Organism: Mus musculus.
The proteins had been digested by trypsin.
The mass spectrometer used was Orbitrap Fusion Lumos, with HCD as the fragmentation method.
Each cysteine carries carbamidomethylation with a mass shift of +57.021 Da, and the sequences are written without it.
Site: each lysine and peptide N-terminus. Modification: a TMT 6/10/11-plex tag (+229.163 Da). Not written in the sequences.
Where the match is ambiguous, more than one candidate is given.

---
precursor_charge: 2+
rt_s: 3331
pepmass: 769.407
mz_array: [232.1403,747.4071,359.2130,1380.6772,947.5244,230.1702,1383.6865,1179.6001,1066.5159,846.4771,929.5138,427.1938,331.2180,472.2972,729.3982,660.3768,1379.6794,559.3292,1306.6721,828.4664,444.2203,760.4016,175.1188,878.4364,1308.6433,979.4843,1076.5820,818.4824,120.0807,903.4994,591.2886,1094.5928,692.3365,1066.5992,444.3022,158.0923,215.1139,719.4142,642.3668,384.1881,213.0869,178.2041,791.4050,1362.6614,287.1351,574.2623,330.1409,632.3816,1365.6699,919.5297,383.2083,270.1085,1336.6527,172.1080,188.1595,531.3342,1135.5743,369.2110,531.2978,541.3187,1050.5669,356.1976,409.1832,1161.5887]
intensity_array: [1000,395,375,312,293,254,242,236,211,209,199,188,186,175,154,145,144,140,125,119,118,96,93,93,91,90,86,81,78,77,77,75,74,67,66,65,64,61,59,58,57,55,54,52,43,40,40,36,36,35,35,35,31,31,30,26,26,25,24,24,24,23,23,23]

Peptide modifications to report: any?
The answer is no.

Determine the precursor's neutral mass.
The neutral mass is 1536.799 Da, from (m/z − 1.00728) × 2.

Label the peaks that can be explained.
175.1188 -> y1 +R | 232.1403 -> y2 +G | 444.2203 -> y4 +PD | 591.2886 -> y5 +F | 692.3365 -> y6 +T | 791.4050 -> y7 +V | 878.4364 -> y8 +S | 979.4843 -> y9 +T | 1066.5159 -> y10 +S | 1179.6001 -> y11 +L | 359.2130 -> b1 +E | 472.2972 -> b2 +L | 559.3292 -> b3 +S | 660.3768 -> b4 +T | 747.4071 -> b5 +S | 846.4771 -> b6 +V | 947.5244 -> b7 +T | 1094.5928 -> b8 +F | 1306.6721 -> b10 +PD | 158.0923 -> y1-NH3 | 215.1139 -> y2-NH3 | 330.1409 -> y3-NH3 | 427.1938 -> y4-NH3 | 574.2623 -> y5-NH3 | 1161.5887 -> y11-H2O | 541.3187 -> b3-H2O | 642.3668 -> b4-H2O | 729.3982 -> b5-H2O | 828.4664 -> b6-H2O | 929.5138 -> b7-H2O | 1076.5820 -> b8-H2O | 331.2180 -> a1 | 444.3022 -> a2 | 531.3342 -> a3 | 632.3816 -> a4 | 719.4142 -> a5 | 818.4824 -> a6 | 919.5297 -> a7 | 1066.5992 -> a8 | 760.4016 -> parent-H2O++ | 213.0869 -> internal PD | 270.1085 -> internal PDG | 120.0807 -> Imm-F | 230.1702 -> cleaved tag

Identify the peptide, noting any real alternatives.
1. ELSTSVTFPDGR 0.99

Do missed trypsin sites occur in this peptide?
Missed cleavages: none.

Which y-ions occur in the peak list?
y1, y2, y4, y5, y6, y7, y8, y9, y10 and y11.